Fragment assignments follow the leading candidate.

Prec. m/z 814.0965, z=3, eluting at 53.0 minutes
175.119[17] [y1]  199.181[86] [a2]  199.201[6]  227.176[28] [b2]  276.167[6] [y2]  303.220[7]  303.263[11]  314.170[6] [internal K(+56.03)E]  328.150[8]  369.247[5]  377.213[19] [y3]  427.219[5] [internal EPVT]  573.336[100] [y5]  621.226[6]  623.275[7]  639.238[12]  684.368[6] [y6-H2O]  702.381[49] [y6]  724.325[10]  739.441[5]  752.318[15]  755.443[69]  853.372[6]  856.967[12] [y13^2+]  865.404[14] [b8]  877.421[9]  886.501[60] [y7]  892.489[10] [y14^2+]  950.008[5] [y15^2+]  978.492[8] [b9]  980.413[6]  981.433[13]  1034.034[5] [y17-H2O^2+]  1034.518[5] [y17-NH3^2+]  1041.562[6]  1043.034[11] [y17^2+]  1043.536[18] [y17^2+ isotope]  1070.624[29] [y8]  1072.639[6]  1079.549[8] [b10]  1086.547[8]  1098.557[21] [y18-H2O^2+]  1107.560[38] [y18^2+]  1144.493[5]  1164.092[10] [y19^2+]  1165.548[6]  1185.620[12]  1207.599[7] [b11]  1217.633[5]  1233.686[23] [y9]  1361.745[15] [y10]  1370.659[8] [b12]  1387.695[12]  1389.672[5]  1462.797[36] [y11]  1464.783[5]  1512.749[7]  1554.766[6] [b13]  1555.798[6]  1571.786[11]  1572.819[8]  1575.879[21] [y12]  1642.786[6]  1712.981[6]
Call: LLEGEDAHLTQYK(+56.03)K(+56.03)EPVTTR
Match confidence: highly likely, 90%
Modified residues: propionylation on K13 and propionylation on K14; Elemental formula: C108H174N28O36; Theoretical neutral mass: 2439.2646 Da; Error: +1.3 ppm; Protein: Keratin, type I cytoskeletal 17 (KRT17, Q04695); Residues: 387-406; Protein's organism: Homo sapiens; Observed mass: 2439.268 Da

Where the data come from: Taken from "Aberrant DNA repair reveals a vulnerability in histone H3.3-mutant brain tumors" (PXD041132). The sample analysed here came from Homo sapiens. Sample details: strain: U2OS; material: cells (histone gel bands from total extract). Enzyme used for proteolysis: trypsin. Instrument used: Q Exactive HF. Fragmentation used: HCD.